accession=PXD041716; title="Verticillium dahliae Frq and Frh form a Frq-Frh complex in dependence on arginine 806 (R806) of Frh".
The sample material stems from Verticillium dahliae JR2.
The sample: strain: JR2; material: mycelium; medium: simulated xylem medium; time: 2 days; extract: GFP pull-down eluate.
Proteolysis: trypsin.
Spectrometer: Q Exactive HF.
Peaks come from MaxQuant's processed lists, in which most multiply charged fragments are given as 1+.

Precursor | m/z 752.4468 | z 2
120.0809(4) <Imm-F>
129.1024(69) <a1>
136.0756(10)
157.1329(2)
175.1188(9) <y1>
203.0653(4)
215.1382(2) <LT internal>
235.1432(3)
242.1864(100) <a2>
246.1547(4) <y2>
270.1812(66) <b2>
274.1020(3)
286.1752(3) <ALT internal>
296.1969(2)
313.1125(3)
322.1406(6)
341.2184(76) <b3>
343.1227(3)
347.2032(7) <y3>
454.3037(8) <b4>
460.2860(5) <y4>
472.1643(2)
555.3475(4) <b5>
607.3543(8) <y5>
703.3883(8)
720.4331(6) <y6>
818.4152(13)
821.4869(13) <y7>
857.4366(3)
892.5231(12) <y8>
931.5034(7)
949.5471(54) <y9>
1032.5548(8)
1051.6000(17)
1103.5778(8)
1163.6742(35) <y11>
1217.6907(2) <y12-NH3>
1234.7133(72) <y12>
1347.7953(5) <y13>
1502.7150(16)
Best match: [Carbamidomethyl]-VLALTGATLFLTAR [0.80]
Precursor neutral mass: 1502.879 Da